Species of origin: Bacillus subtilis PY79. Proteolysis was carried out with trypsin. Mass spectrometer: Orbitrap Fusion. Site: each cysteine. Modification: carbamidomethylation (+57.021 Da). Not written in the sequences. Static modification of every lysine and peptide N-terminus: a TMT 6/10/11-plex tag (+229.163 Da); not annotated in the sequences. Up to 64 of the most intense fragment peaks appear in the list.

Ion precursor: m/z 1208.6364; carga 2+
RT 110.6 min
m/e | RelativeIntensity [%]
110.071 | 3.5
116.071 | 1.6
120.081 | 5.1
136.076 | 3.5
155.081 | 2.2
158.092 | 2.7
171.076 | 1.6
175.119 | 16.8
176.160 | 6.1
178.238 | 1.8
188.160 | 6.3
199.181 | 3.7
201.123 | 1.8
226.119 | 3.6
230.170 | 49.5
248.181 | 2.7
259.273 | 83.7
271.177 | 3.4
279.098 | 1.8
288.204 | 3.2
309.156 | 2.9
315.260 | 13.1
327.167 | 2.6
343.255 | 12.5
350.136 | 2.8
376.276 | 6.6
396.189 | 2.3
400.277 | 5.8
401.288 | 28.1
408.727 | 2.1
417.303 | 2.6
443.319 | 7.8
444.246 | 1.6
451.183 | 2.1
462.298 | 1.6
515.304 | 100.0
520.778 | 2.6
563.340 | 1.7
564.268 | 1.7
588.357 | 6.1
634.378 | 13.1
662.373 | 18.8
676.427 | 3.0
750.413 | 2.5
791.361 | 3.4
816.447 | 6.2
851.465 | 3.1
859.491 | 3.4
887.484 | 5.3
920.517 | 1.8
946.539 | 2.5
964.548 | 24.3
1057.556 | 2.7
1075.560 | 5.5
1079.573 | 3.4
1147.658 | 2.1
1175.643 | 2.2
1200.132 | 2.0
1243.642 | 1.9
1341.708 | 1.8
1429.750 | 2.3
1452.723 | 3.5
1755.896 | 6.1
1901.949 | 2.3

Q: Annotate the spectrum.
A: 120.081: F immonium | 136.076: Y immonium | 155.081: int PG | 158.092: y1-NH3 | 175.119: y1 | 226.119: int PGA | 230.170: cleaved tag | 271.177: y2-NH3 | 279.098: int YD | 288.204: y2 | 315.260: a1 | 327.167: int PGAT | 343.255: b1 | 350.136: int SFD | 400.277: b2 | 401.288: y3 | 451.183: int TSFD | 515.304: b3 | 634.378: a4 | 662.373: b4 | 750.413: y6 | 816.447: b6 | 851.465: y7 | 859.491: a7 | 887.484: b7 | 946.539: y8-H2O | 964.548: y8 | 1057.556: b9-H2O | 1075.560: b9 | 1079.573: y9 | 1200.132: p-NH3++ | 1341.708: y11 | 1452.723: b12

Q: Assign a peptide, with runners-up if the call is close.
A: IGDFPGATSVYDLTSFDLIR (99%)

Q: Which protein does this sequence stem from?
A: Bifunctional homocysteine S-methyltransferase/5,10-methylenetetrahydrofolate reductase (yitJ, O06745), residues 418 to 437.

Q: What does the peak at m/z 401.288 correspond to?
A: The signal at m/z 401.288 is annotated y3: the last 3 residues (LIR), charge 1+.